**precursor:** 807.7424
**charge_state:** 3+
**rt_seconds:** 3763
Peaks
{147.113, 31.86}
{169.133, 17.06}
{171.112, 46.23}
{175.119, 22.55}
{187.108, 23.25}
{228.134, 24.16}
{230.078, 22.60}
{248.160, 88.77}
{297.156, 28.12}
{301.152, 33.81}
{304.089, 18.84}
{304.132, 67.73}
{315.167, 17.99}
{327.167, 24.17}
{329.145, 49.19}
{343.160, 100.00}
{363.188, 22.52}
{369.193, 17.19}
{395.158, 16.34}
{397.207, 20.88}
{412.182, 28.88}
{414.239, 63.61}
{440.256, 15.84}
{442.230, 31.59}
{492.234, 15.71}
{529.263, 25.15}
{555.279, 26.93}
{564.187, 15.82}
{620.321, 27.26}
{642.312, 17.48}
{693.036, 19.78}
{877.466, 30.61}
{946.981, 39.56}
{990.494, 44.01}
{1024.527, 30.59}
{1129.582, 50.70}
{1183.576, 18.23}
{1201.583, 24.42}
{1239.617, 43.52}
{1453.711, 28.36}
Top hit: LGGDVSPTQIDVSQFGSLKEDTK
ID confidence: very high
Other contenders: n/a
Elemental formula: C104H169N27O39
Precursor mass error: -0.7 ppm
Intensity explained: 61%
Backbone bonds with an ion: 14 of 22
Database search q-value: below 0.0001
Protein match: Microtubule associated protein 1B (MAP1B, A0A3Q1MTY6)
Observed mass: 2420.205 Da
Identified fragments: {"147.113": "y1+", "171.112": "b2+", "187.108": "internal-VS", "228.134": "b3+", "230.078": "internal-GGD", "248.160": "y2+", "315.167": "a4+", "327.167": "internal-PTQ", "329.145": "internal-GGDV", "343.160": "b4+", "363.188": "y3+", "442.230": "b5+", "492.234": "y4+", "529.263": "b6+", "555.279": "internal-PTQID", "620.321": "y5+", "877.466": "y8+", "946.981": "y17++", "990.494": "y18++", "1024.527": "y9+", "1239.617": "y11+", "1453.711": "y13+"}

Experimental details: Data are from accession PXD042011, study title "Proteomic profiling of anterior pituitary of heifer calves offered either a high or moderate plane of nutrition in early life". In terms of species, the sample is from Bos taurus. Experimental condition: material: anterior pituitary; time: 21 weeks of age. Protein digestion was performed with trypsin. MS2 spectra: HCD, acquired on Q Exactive HF.